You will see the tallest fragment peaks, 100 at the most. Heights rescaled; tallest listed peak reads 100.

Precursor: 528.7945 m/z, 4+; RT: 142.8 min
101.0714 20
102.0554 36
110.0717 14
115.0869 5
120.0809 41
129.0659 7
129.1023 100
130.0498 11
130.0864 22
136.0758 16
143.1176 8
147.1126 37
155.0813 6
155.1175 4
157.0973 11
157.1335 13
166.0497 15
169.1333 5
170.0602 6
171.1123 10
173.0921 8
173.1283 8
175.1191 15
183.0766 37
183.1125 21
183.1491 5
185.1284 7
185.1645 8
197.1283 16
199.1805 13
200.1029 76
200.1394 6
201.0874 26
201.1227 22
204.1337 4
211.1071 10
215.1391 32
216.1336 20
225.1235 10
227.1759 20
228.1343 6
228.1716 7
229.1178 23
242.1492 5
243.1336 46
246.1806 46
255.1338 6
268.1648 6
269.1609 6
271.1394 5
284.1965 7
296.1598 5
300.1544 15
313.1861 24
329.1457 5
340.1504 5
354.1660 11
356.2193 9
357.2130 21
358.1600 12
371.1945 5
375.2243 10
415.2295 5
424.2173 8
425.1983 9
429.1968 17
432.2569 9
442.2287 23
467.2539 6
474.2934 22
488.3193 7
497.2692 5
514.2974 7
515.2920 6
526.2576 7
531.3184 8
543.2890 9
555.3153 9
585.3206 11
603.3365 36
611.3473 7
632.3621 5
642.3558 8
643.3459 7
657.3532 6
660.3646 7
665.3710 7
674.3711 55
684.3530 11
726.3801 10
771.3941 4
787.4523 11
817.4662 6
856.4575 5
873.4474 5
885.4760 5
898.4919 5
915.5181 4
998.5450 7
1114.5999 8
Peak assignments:
* 147.11 = y1
* 246.18 = y2
* 375.22 = y3
* 474.29 = y4
* 603.34 = y5
* 674.37 = y6
* 787.45 = y7
* 915.52 = y8
* 1114.60 = y10
* 665.37 = y12^2
* 200.10 = b2
* 313.19 = b3
* 442.23 = b4
* 555.32 = b5
* 684.35 = b6
* 998.55 = b9
* 129.10 = y1-H2O
* 130.09 = y1-NH3
* 228.17 = y2-H2O
* 357.21 = y3-H2O
* 585.32 = y5-H2O
* 657.35 = y6-NH3
* 898.49 = y8-NH3
* 183.08 = b2-NH3
* 296.16 = b3-NH3
* 424.22 = b4-H2O
* 425.20 = b4-NH3
* 300.15 = internal AEV
* 340.15 = internal EVE-H2O
* 356.22 = internal LEL
* 358.16 = internal EVE
* 371.19 = internal QLE
* 415.23 = internal SKAQ
* 429.20 = internal AEVE
* 101.07 = imm. Q
* 102.06 = imm. E
Call: AQLELEVSKAQQLAEVEVK
Chance of being right: 0.99
Chemical formula: C92H158N24O32
Calculated monoisotopic mass: 2111.1474 Da
Neutral mass: 2111.149 Da

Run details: In terms of species, the sample is from Homo sapiens. Sample details: material: fibroblast cells; treatment: interleukin 1-beta; extract: nuclear protein fraction; method: data-dependent LC-MS/MS, Q Exactive, label-free. The proteins had been digested by trypsin. MS2 fragmentation method: HCD.